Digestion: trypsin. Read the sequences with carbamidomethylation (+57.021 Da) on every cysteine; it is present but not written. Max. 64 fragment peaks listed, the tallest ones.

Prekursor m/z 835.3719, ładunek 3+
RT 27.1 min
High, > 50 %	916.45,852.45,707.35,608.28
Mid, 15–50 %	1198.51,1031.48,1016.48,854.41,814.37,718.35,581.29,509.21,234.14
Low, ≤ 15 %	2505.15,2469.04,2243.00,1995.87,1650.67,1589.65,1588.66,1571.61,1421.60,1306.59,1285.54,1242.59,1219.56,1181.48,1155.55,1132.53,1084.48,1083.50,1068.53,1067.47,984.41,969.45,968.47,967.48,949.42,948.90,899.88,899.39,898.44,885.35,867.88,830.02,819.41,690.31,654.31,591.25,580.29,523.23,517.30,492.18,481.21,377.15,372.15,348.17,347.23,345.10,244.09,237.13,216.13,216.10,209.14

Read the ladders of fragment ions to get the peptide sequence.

The precursor is at m/z 835.3719, its charge is 3+, and its neutral mass is 2503.094 Da.

Take water plus a proton (19.018) as the start and read the y series from the C-terminus:
y2 234.14: +215.12 = a gap that may be K + S (this step gives no order)
y3 347.23: +113.09 = L/I
y5 581.29: +234.06 = a gap that may be M(+15.99) + S (this step gives no order)
y6 718.35: +137.06 = H
y7 819.41: +101.06 = T
y8 916.45: +97.04 = P
y9 1031.48: +115.03 = D
y10 1132.53: +101.05 = T
y11 1219.56: +87.03 = S
y12 1306.59: +87.03 = S
y13 1421.60: +115.01 = D
y15 1650.67: +229.07 = a gap that may be D + N (this step gives no order)
y? 1995.87: +345.20 = a gap that this step does not resolve
Spacing between the final y ion and MH+: 508.23 = a gap that this step does not resolve

b series, N-terminal residue first, counted from a proton (1.007):
b2 244.09: +243.08 = a gap that may be D + Q, or E + N, or G + W (this step gives no order)
b3 372.15: +128.06 = Q
b4 509.21: +137.06 = H
b5 608.28: +99.07 = V
b6 707.35: +99.07 = V
b7 854.41: +147.06 = F
b8 968.47: +114.06 = N
b9 1083.50: +115.03 = D
b10 1198.51: +115.01 = D
b11 1285.54: +87.03 = S
b? 1588.66: +303.12 = a gap that may be M(+15.99) + R (this step gives no order)

The steps fix (243.08 Da)QHVVFNDDSSTDPTH(234.06 Da)L(215.12 Da), where a mass stands for residues that they leave open. Any L could be I.

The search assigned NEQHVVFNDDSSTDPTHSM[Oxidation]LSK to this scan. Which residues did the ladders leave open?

Gap 243.08 -> NE (243.086)
Gap 234.06 -> SM[Oxidation] (234.067)
Gap 215.12 -> SK (215.127)
Calculated mass 2503.092 Da; observed 2503.094 Da.

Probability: 99%
Fragment annotation: HV-CO internal = 209.14 | a2+ = 216.10 | y2-H2O+ = 216.13 | y2+ = 234.14 | HV internal = 237.13 | b2+ = 244.09 | NDD internal = 345.10 | y3+ = 347.23 | b3+ = 372.15 | FND internal = 377.15 | a4+ = 481.21 | b4-NH3+ = 492.18 | b4+ = 509.21 | y5-CH4SO+ = 517.30 | a5+ = 580.29 | y5+ = 581.29 | b5-NH3+ = 591.25 | b5+ = 608.28 | b6-NH3+ = 690.31 | b6+ = 707.35 | y6+ = 718.35 | y7+ = 819.41 | y8-CH4SO+ = 852.45 | b7+ = 854.41 | b16-NH3++ = 885.35 | y8-H2O+ = 898.44 | y16++ = 899.39 | y8+ = 916.45 | y17++ = 948.90 | y9-CH4SO+ = 967.48 | b8+ = 968.47 | y9+ = 1031.48 | y10-CH4SO+ = 1068.53 | b9+ = 1083.50 | y10+ = 1132.53 | b10-NH3+ = 1181.48 | b10+ = 1198.51 | y11+ = 1219.56 | y12-CH4SO+ = 1242.59 | b11+ = 1285.54 | y12+ = 1306.59 | y13+ = 1421.60 | b14-NH3+ = 1571.61 | b14+ = 1588.66 | y15+ = 1650.67 | y18+ = 1995.87 | y20-H2O+ = 2243.00